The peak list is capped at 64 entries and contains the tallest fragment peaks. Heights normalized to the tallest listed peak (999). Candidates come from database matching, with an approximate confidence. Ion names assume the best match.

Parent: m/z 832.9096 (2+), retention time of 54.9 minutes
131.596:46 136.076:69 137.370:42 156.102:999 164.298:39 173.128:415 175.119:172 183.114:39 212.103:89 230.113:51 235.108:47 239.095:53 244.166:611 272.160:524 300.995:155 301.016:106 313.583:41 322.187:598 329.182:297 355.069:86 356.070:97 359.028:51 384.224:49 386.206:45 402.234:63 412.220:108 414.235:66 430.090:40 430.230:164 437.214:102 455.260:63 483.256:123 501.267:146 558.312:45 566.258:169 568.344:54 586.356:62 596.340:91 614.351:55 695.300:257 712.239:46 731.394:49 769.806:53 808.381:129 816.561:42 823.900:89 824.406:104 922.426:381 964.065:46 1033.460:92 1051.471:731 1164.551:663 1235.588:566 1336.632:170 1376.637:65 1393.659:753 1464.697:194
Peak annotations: y1 +R 175.12 | y2 +F 322.19 | y3 +D 437.21 | y4 +E 566.26 | y5 +E 695.30 | y6 +I 808.38 | y7 +N 922.43 | y8 +E 1051.47 | y9 +I 1164.55 | y10 +A 1235.59 | y11 +T 1336.63 | y12 +G 1393.66 | y13 +A 1464.70 | b2 +K[Lactyl]A 272.16 | b3 +G 329.18 | b4 +T 430.23 | b5 +A 501.27 | b6 +I 614.35 | y8-H2O 1033.46 | y12-NH3 1376.64 | b4-H2O 412.22 | b5-H2O 483.26 | b6-H2O 596.34 | a1 173.13 | a2 244.17 | a4 402.23 | a6 586.36 | parent-H2O++ 823.90 | internal-AGT-H2O 212.10 | internal-AGT 230.11 | parent-H2O++ iso1 824.41
Interpretation: K[Lactyl]AGTAIENIEEDFR
Match probability: 0.90
Modifications: lactylation on K1; Theoretical neutral mass: 1663.8053 Da; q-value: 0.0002; Precursor neutral mass: 1663.805 Da

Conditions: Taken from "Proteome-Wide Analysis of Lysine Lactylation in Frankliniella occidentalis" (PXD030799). Biological source: Frankliniella sp. BIOUG14947-G11. Recorded for this sample: material: whole insect; extract: anti-lactyllysine immunoaffinity enrichment. Protease for the digest: trypsin. Acquired on Q Exactive HF with HCD.